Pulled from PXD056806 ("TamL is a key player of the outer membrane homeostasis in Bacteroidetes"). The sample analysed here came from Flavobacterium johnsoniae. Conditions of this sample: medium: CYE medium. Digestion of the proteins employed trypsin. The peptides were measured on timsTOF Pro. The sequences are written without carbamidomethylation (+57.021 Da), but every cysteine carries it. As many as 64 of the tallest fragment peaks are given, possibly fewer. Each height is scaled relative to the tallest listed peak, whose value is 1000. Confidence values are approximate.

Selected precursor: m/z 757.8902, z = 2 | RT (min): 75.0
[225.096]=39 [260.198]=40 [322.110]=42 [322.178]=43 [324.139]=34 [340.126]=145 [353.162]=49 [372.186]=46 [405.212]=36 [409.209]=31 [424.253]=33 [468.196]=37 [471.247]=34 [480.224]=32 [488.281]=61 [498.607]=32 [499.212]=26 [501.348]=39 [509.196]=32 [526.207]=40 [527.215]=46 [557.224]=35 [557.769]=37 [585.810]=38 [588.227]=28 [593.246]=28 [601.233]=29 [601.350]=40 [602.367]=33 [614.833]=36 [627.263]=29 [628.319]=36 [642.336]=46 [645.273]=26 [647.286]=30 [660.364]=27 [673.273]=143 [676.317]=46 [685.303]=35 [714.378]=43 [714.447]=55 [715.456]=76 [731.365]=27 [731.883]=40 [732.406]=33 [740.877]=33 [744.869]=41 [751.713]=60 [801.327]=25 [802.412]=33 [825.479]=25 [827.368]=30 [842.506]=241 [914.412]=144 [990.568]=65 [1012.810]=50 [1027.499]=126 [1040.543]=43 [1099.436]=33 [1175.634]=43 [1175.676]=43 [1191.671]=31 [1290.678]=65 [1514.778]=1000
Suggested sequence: SHDWFGALINLNK
Assignment confidence: near certain, 99%
Modifications: none | Chemical formula: C70H103N19O19 | Calculated monoisotopic mass: 1513.7678 Da | Explained intensity: 58% | Bonds covered: 8 of 12 | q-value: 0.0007 | Protein match: TonB-dependent Receptor Plug Domain (SAMN05444388_10978, A0A1M5S0F2) | Protein positions: 486-498 | Species: Flavobacterium johnsoniae | Neutral mass: 1513.766 Da | Termini: one end was not made by the enzyme
Assignments:
b2 225.096
b3-H2O 322.110
b3 340.126
y4-NH3 471.247
y4 488.281
b4 526.207
a5 645.273
b5 673.273
b12-NH3++ 676.317
y12++ 714.378
y6 714.447
b7 801.327
y8-NH3 825.479
y8 842.506
b8 914.412
b9 1027.499
y10 1175.676
y11 1290.678
p 1514.778